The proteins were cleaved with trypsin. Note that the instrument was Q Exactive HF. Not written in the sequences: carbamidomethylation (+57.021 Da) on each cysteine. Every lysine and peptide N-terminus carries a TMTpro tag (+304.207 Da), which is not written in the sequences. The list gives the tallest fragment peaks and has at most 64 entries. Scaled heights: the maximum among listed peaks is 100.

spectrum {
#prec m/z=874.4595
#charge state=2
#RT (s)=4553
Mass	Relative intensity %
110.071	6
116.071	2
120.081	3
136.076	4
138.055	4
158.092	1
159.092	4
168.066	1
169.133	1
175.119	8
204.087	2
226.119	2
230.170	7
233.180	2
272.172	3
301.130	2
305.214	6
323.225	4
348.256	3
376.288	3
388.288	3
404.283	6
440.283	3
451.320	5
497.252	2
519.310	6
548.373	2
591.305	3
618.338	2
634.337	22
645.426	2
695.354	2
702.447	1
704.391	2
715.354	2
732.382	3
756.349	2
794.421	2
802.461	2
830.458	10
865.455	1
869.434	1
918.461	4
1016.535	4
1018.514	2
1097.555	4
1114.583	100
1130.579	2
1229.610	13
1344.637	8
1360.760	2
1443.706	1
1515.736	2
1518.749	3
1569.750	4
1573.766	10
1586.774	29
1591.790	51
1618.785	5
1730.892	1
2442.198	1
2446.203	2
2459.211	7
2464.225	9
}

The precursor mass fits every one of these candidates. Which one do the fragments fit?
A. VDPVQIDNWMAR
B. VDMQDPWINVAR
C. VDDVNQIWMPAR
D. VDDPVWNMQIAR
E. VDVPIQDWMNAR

D, that is, VDDPVWNMQIAR.

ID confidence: firm
Fragment matches:
* 158.092 = y1-NH3
* 159.092 = immonium W
* 175.119 = y1
* 301.130 = internal-WN
* 305.214 = intact tag
* 376.288 = a1
* 404.283 = b1
* 497.252 = internal-PVWN
* 519.310 = b2
* 618.338 = y5
* 634.337 = b3
* 715.354 = y6-NH3
* 732.382 = y6
* 756.349 = internal-PVWNMQ
* 802.461 = a5
* 830.458 = b5
* 865.455 = precursor-H2O^2
* 918.461 = y7
* 1016.535 = b6
* 1097.555 = y9-NH3
* 1114.583 = y9
* 1130.579 = b7
* 1229.610 = y10
* 1344.637 = y11